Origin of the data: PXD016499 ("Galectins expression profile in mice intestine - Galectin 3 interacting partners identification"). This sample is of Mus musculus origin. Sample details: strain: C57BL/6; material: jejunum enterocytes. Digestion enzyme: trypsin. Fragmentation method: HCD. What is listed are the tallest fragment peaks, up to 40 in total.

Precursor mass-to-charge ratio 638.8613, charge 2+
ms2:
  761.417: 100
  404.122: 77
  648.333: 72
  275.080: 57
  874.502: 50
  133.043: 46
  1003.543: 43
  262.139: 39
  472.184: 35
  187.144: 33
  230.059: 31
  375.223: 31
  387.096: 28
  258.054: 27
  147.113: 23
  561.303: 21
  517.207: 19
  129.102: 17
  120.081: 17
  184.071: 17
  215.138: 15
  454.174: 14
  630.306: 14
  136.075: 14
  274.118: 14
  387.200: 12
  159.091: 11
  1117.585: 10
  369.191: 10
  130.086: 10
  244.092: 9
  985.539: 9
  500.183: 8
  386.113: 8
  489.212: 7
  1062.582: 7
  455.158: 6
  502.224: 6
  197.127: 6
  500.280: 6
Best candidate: TIEGFEILVQK
Confidence: 60%
Ions assigned: 187.14 = a2, 147.11 = y1, 129.10 = y1-H2O, 120.08 = imm. F, 215.14 = b2, 130.09 = y1-NH3, 1062.58 = y9, 197.13 = b2-H2O
Looks chimeric with: C[Carbamidomethyl]NEIISWLDK, charge 2, m/z 639.32; its peaks: 262.14 = y2, 275.08 = b2, 375.22 = y3, 404.12 = b3, 517.21 = b4, 561.30 = y4, 648.33 = y5, 761.42 = y6, 874.50 = y7, 1003.54 = y8, 1117.59 = y9